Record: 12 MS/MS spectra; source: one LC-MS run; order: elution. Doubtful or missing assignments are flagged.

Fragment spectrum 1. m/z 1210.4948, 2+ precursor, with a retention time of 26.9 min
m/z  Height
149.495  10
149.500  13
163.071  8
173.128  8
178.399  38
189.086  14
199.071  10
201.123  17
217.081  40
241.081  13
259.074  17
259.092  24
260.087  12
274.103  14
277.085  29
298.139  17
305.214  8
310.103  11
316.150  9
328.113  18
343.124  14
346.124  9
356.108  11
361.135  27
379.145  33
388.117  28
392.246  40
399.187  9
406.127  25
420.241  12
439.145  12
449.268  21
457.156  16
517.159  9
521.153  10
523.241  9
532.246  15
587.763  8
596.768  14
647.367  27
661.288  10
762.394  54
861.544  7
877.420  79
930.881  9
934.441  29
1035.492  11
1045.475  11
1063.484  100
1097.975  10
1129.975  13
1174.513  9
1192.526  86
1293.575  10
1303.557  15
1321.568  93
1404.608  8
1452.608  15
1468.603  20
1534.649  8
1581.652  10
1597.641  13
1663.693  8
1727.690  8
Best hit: [TMTpro]-SGPTDDGEEEM[Oxidation]EEDTVTN[Deamidated]GS
Chance of being right: 95%
Fragment ions:
* 1063.484 = b8
* 1321.568 = b10
* 1192.526 = b9
* 877.420 = b6
* 762.394 = b5
* 392.246 = b1
* 217.081 = TD internal
* 379.145 = y4
* 277.085 = EM[Oxidation] internal
* 934.441 = b7
* 388.117 = EEM[Oxidation]-H2O internal
* 647.367 = b4
* 361.135 = y4-H2O
* 406.127 = EEM[Oxidation] internal
* 259.092 = EE internal
* 449.268 = b2
* 1468.603 = b11
* 328.113 = EDT-H2O internal
* 201.123 = TV internal
* 298.139 = DTV-H2O internal
* 259.074 = EM[Oxidation]-H2O internal
* 1303.557 = b10-H2O
* 189.086 = TD-CO internal
* 274.103 = TN[Deamidated]G internal
* 1597.641 = b12
* 241.081 = EE-H2O internal
* 260.087 = y3-H2O
* 1035.492 = a8
* 1045.475 = b8-H2O
* 521.153 = M[Oxidation]EED internal
* 199.071 = TD-H2O internal
* 1293.575 = a10
* 346.124 = EDT internal
* 1174.513 = b9-H2O
* 316.150 = DTV internal
* 1404.608 = b11-CH4SO
* 163.071 = y2
* 173.128 = TV-CO internal
* 305.214 = intact tag

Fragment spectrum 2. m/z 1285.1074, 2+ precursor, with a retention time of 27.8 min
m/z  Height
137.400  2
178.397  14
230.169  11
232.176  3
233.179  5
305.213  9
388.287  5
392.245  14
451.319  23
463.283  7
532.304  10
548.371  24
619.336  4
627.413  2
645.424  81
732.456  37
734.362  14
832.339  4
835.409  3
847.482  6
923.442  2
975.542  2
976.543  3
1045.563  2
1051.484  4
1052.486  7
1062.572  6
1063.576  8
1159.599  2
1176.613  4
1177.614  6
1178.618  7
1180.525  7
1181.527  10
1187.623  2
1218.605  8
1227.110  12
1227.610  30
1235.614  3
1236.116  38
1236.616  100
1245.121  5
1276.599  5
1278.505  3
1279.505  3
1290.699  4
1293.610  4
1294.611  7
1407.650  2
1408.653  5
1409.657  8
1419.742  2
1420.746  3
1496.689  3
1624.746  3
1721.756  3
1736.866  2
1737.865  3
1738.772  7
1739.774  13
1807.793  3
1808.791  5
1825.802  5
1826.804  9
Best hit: [TMTpro]-SAS[Phospho]SDTSEELNSQDSPPK[TMTpro] selected as M+2
Chance of being right: 70%
Could also be: [TMTpro]-SASS[Phospho]DTSEELNSQDSPPK[TMTpro] selected as M+2 (20%); [TMTpro]-SASS[Phospho]DTSEELN[Deamidated]SQDSPPK[TMTpro] selected as M+1 (5%)
Fragment ions for the first candidate:
* 645.424 = y3
* 732.456 = y4
* 548.371 = y2
* 451.319 = y1
* 392.245 = b1
* 734.362 = b5-H3PO4
* 532.304 = b3-H3PO4
* 1181.527 = b9-H3PO4+i
* 305.213 = intact tag
* 1063.576 = y7+i
* 1409.657 = b11-H3PO4+2i
* 463.283 = b2
* 1294.611 = b10-H3PO4+i
* 1180.525 = b9-H3PO4
* 1052.486 = b8-H3PO4+i
* 1178.618 = y8+2i
* 847.482 = y5
* 1177.614 = y8+i
* 1062.572 = y7
* 1408.653 = b11-H3PO4+i
* 1051.484 = b8-H3PO4
* 1176.613 = y8
* 832.339 = b5
* 619.336 = b4-H3PO4
* 1293.610 = b10-H3PO4
* 1279.505 = b9+i
* 835.409 = b6-H3PO4
* 976.543 = y6+i
* 1278.505 = b9
* 627.413 = y3-H2O
* 975.542 = y6
* 1159.599 = y8-NH3
* 1407.650 = b11-H3PO4

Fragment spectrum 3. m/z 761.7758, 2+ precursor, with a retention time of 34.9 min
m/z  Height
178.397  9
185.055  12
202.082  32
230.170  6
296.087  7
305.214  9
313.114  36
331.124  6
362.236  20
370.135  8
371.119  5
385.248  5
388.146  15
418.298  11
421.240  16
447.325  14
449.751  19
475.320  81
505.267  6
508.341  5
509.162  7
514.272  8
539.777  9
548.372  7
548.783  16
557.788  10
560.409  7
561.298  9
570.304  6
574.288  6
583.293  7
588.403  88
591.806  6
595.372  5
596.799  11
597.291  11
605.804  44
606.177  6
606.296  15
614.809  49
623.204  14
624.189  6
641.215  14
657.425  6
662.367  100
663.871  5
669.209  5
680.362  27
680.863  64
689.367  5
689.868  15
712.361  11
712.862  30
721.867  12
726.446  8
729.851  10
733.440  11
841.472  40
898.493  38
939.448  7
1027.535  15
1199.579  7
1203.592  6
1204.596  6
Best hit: [TMTpro]-GIIS[Phospho]S[Phospho]DGES[Phospho]N
Chance of being right: 98%
Fragment ions:
* 588.403 = b3
* 475.320 = b2
* 202.082 = y2-H3PO4
* 362.236 = b1
* 388.146 = y4-H3PO4
* 447.325 = a2
* 305.214 = intact tag
* 560.409 = a3
* 939.448 = b6-H3PO4
* 657.425 = b4-H3PO4
* 331.124 = y3-H3PO4

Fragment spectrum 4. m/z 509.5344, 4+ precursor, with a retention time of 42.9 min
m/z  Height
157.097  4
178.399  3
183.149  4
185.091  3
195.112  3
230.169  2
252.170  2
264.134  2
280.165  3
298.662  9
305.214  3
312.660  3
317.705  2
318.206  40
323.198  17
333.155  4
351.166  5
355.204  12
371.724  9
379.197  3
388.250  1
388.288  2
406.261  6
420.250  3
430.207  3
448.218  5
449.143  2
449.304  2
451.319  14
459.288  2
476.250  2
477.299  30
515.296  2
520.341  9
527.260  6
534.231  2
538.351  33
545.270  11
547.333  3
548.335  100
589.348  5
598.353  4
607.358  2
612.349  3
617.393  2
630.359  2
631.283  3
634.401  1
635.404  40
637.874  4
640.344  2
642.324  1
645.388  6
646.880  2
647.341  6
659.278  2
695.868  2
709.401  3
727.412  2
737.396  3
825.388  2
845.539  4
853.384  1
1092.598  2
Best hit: [TMTpro]-TAAPPPPSS[Phospho]PLPSK[TMTpro]
Chance of being right: 80%
Could also be: [TMTpro]-TAAPPPPS[Phospho]SPLPSK[TMTpro] (20%)
Fragment ions for the first candidate:
* 548.335 = b3
* 318.206 = y3²⁺
* 635.404 = y3
* 538.351 = y2
* 477.299 = b2
* 451.319 = y1
* 520.341 = a3
* 647.341 = y9²⁺
* 645.388 = b4
* 406.261 = b1
* 598.353 = y9-H3PO4²⁺
* 845.539 = y5
* 157.097 = PS-CO internal
* 185.091 = PS internal
* 305.214 = intact tag
* 195.112 = PP internal
* 379.197 = PPPS internal
* 617.393 = y3-H2O
* 459.288 = b2-H2O
* 449.304 = a2
* 449.143 = PPSS[Phospho] internal
* 646.880 = y10-H3PO4²⁺
* 659.278 = PPSS[Phospho]PL internal
* 1092.598 = b9-H3PO4
* 695.868 = y10²⁺
* 476.250 = PPPPS internal

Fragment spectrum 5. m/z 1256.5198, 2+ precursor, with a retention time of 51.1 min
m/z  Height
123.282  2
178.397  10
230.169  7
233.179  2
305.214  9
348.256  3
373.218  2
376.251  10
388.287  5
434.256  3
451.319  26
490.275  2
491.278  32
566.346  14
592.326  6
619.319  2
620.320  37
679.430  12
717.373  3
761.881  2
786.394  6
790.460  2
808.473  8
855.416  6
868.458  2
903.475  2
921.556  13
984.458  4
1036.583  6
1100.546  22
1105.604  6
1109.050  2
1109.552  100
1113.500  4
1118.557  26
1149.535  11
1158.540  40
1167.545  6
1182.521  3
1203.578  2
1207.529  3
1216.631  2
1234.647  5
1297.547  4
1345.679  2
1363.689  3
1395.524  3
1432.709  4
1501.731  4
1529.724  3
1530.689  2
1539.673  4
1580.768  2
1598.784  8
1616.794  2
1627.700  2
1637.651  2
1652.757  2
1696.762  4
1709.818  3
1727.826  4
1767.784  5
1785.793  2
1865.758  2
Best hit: [TMTpro]-ADEPS[Phospho]S[Phospho]EES[Phospho]DLEIDK[TMTpro]
Chance of being right: 99%
Fragment ions:
* 620.320 = b3
* 491.278 = b2
* 451.319 = y1
* 566.346 = y2
* 921.556 = y5
* 679.430 = y3
* 376.251 = b1
* 305.214 = intact tag
* 808.473 = y4
* 592.326 = a3
* 1036.583 = y6
* 786.394 = b5-H3PO4
* 1105.604 = y7-H3PO4
* 1234.647 = y8-H3PO4
* 1207.529 = prec-H3PO4²⁺
* 717.373 = b4
* 348.256 = a1
* 1363.689 = y9-H3PO4
* 1530.689 = y10-H3PO4
* 1203.578 = y7
* 790.460 = y4-H2O

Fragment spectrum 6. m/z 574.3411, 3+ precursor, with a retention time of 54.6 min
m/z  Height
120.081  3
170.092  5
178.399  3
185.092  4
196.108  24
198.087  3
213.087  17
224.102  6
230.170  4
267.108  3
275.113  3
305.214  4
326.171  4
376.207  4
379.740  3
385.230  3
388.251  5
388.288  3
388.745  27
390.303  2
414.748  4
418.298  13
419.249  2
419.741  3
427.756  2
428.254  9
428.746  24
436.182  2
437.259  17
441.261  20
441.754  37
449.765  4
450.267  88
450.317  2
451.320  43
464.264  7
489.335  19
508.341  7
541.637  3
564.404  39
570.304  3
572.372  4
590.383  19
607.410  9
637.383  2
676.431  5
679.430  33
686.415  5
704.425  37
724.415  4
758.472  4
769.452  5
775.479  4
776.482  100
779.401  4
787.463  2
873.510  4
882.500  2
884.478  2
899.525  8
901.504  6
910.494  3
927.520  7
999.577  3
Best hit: none found

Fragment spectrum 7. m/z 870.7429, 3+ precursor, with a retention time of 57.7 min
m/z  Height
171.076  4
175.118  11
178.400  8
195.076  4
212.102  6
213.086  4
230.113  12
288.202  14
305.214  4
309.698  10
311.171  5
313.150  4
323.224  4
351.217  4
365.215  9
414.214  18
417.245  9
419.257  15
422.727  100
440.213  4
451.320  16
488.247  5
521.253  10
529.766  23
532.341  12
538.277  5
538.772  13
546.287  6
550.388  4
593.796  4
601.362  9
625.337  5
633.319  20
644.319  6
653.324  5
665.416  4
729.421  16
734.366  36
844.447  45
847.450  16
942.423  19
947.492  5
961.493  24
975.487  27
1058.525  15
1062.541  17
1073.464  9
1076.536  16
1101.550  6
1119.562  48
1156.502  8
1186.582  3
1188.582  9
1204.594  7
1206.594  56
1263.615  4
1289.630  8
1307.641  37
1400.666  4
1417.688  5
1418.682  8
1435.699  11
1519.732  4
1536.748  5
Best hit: [TMTpro]-NIS[Phospho]QDMTQTSGTNLTSEELR selected as M+1
Chance of being right: 99%
Fragment ions:
* 1206.594 = y11
* 1119.562 = y10
* 844.447 = b5-H3PO4
* 1307.641 = y12
* 734.366 = y6
* 975.487 = b6-H3PO4
* 961.493 = y8
* 633.319 = y5
* 942.423 = b5
* 1062.541 = y9
* 729.421 = b4-H3PO4
* 1076.536 = b7-H3PO4
* 847.450 = y7
* 419.257 = b1
* 288.202 = y2
* 532.341 = b2
* 230.113 = TQ internal
* 175.118 = y1
* 1435.699 = y13
* 601.362 = b3-H3PO4
* 1073.464 = b6
* 417.245 = y3
* 1188.582 = y11-H2O
* 1418.682 = y13-NH3
* 1289.630 = y12-H2O
* 1156.502 = b7-H2O
* 1204.594 = b8-H3PO4
* 212.102 = TQ-H2O internal
* 546.287 = y4
* 1101.550 = y10-H2O
* 1536.748 = y14
* 1417.688 = y13-H2O
* 305.214 = intact tag
* 1519.732 = y14-NH3

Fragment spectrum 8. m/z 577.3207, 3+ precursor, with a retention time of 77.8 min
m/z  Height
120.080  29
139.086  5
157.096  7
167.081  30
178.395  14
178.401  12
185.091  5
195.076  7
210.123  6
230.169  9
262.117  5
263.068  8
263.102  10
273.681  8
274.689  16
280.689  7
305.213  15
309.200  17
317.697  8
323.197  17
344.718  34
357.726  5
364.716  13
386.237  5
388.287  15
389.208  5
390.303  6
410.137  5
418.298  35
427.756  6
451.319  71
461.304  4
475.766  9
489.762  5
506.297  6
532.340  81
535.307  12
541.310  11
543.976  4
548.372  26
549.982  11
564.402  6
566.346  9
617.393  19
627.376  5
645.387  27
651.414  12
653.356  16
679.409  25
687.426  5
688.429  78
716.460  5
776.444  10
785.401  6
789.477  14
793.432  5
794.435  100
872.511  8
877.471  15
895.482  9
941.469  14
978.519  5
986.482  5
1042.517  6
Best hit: [TMTpro]-LNFDM[Oxidation]TAS[Dehydrated]PK[TMTpro]
Chance of being right: 90%
Fragment ions:
* 794.435 = b4
* 532.340 = b2
* 688.429 = y4
* 451.319 = y1
* 418.298 = b1
* 344.718 = y4²⁺
* 167.081 = S[Dehydrated]P internal
* 120.080 = imm F
* 548.372 = y2
* 679.409 = b3
* 617.393 = y3
* 309.200 = y3²⁺
* 274.689 = y2²⁺
* 877.471 = b5-CH4SO
* 305.213 = intact tag
* 789.477 = y5
* 941.469 = b5
* 651.414 = a3
* 263.102 = FD internal
* 263.068 = DM[Oxidation] internal
* 872.511 = y6-CH4SO
* 390.303 = a1
* 1042.517 = b6
* 262.117 = NF internal
* 386.237 = y5-H2O²⁺
* 978.519 = b6-CH4SO
* 410.137 = FDM[Oxidation] internal
* 139.086 = S[Dehydrated]P-CO internal

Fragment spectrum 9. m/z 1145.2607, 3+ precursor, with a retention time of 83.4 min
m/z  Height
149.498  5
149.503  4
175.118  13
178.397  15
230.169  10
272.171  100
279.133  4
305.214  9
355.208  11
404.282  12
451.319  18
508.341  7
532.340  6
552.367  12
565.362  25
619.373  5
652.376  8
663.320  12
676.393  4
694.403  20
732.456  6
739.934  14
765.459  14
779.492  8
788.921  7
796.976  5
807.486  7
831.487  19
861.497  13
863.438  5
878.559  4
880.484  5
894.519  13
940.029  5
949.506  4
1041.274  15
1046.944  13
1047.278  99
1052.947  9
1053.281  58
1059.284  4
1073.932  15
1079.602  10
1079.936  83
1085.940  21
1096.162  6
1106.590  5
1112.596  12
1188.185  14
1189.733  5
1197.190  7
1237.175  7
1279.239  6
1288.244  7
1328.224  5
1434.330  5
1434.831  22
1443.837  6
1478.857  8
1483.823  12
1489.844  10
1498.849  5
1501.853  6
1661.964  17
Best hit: [TMTpro]-VQSLEGEK[TMTpro]LS[Phospho]PK[TMTpro]S[Phospho]DISPLT[Phospho]PR
Chance of being right: 98%
Fragment ions:
* 272.171 = y2
* 831.487 = b10-H3PO4²⁺
* 1661.964 = b10-H3PO4
* 765.459 = y7-H3PO4
* 175.118 = y1
* 861.497 = b5
* 663.320 = y5
* 1112.596 = prec-H3PO4³⁺
* 404.282 = b1
* 355.208 = y3-H3PO4
* 305.214 = intact tag
* 652.376 = y6-H3PO4
* 788.921 = y11-H3PO4²⁺
* 1237.175 = b14-H3PO4²⁺
* 532.340 = b2
* 1096.162 = b12-H3PO4²⁺
* 732.456 = b4
* 880.484 = b10²⁺
* 796.976 = b9²⁺
* 619.373 = b3
* 863.438 = y7

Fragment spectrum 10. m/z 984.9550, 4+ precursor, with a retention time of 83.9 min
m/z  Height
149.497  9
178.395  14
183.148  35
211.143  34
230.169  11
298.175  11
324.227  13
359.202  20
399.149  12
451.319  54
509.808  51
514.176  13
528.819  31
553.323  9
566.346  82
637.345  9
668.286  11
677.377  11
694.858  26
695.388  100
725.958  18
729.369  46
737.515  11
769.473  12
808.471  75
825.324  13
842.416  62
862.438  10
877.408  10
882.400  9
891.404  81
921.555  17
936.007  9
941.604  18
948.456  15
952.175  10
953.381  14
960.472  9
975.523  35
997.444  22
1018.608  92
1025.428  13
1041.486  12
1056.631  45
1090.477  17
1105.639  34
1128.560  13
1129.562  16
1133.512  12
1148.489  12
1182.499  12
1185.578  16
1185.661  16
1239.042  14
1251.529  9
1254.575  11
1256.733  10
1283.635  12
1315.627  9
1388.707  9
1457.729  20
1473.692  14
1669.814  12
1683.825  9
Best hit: [TMTpro]-K[TMTpro]GFN[Deamidated]GC[Carbamidomethyl]DS[Phospho]PEPDGEDS[Phospho]LEQSPLLEDK[TMTpro]
Chance of being right: 90%
Fragment ions:
* 695.388 = y3
* 1018.608 = y6
* 566.346 = y2
* 891.404 = b10²⁺
* 808.471 = y4
* 842.416 = b10-H3PO4²⁺
* 451.319 = y1
* 509.808 = y6²⁺
* 729.369 = b8-H3PO4²⁺
* 1056.631 = b4
* 183.148 = PL-CO internal
* 1105.639 = y7
* 211.143 = PL internal
* 528.819 = b4²⁺
* 694.858 = b7²⁺
* 997.444 = b12²⁺
* 1457.729 = b8-H3PO4
* 941.604 = b3
* 1090.477 = b14²⁺
* 921.555 = y5
* 948.456 = b12-H3PO4²⁺
* 1239.042 = b17-H3PO4²⁺
* 514.176 = PDGED internal
* 324.227 = PLL internal
* 1182.499 = b16-H3PO4²⁺
* 1041.486 = b14-H3PO4²⁺
* 399.149 = EPDG internal
* 677.377 = y3-H2O
* 298.175 = SPL internal
* 737.515 = b1
* 882.400 = b10-H2O²⁺
* 1683.825 = b10-H3PO4
* 1388.707 = b7
* 637.345 = b6²⁺
* 553.323 = y7²⁺

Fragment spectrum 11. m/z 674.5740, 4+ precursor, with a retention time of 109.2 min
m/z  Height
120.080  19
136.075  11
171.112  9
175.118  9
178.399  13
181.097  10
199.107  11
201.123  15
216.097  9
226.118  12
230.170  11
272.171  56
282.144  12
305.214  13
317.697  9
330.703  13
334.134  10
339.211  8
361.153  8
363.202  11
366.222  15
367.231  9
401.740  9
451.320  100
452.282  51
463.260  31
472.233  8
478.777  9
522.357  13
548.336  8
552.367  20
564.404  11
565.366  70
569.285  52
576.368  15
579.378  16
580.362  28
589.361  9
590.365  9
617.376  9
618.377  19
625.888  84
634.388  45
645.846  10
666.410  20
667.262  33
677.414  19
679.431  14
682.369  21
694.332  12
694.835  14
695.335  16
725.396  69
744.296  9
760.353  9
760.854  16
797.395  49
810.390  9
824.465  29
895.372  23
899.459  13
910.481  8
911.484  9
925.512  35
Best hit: [TMTpro]-FIC[Carbamidomethyl]VTPTTC[Carbamidomethyl]SNTIDLPMS[Phospho]PR selected as M+1
Chance of being right: 98%
Fragment ions:
* 565.366 = b2
* 725.396 = b3
* 272.171 = y2
* 569.285 = y5-H3PO4
* 452.282 = b1
* 797.395 = y7-H3PO4
* 925.512 = b5
* 667.262 = y5
* 824.465 = b4
* 895.372 = y7
* 682.369 = y6-H3PO4
* 120.080 = imm F
* 201.123 = VT internal
* 305.214 = intact tag
* 199.107 = TP internal
* 334.134 = y5²⁺
* 181.097 = TP-H2O internal
* 171.112 = TP-CO internal
* 911.484 = y8-H3PO4+i
* 216.097 = NT internal
* 175.118 = y1
* 472.233 = y4-H3PO4
* 910.481 = y8-H3PO4
* 361.153 = C[Carbamidomethyl]VT internal

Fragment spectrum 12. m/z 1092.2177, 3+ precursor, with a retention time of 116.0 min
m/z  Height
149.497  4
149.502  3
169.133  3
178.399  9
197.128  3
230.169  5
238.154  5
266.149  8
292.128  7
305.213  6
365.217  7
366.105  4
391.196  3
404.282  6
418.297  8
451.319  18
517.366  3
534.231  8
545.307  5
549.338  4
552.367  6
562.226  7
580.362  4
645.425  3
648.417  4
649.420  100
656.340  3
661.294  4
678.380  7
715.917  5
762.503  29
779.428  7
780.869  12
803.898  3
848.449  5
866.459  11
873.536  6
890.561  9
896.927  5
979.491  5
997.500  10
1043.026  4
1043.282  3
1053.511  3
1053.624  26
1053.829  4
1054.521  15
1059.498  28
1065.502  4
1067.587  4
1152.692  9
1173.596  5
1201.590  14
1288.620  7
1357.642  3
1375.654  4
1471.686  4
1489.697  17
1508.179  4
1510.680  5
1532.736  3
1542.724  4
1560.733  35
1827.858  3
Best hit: [TMTpro]-LMETSMGFSSNAPTS[Phospho]PVVYQLPTK[TMTpro] selected as M+1
Chance of being right: 85%
Could also be: [TMTpro]-LMETSMGFSSNAPT[Phospho]SPVVYQLPTK[TMTpro] selected as M+1 (15%)
Fragment ions for the first candidate:
* 649.420 = y3
* 1560.733 = b12
* 762.503 = y4
* 1053.624 = y6
* 451.319 = y1
* 1489.697 = b11
* 1054.521 = b7
* 1201.590 = b8
* 866.459 = b5
* 997.500 = b6
* 890.561 = y5
* 1152.692 = y7
* 418.297 = b1
* 562.226 = PTS[Phospho]PV internal
* 678.380 = b3
* 1288.620 = b9
* 292.128 = YQ internal
* 779.428 = b4
* 305.213 = intact tag
* 552.367 = y2
* 873.536 = y5-NH3
* 979.491 = b6-H2O
* 1173.596 = a8
* 848.449 = b5-H2O
* 549.338 = b2
* 366.105 = PTS[Phospho] internal
* 661.294 = PTS[Phospho]PVV internal
* 1542.724 = b12-H2O
* 1471.686 = b11-H2O
* 1375.654 = b10
* 197.128 = PV internal
* 169.133 = PV-CO internal
* 391.196 = VYQ internal
* 1357.642 = b10-H2O
* 1532.736 = a12
* 1827.858 = b15-H3PO4

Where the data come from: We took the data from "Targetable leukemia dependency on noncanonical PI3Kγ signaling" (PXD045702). Source species: Homo sapiens. Urea lysis, reduction/alkylation, LysC/trypsin digestion, TMTpro-18plex labelling, Fe-NTA phosphopeptide enrichment (mini-phos), StageTip desalting; nanoLC on Accucore C18 column, Orbitrap Fusion Lumos with FAIMSpro, high-resolution MS2. The sample: extract: phosphopeptide enrichment (Fe-NTA). The protease used was trypsin. The mass spectrometer used was Orbitrap Fusion Lumos, with HCD as the fragmentation method.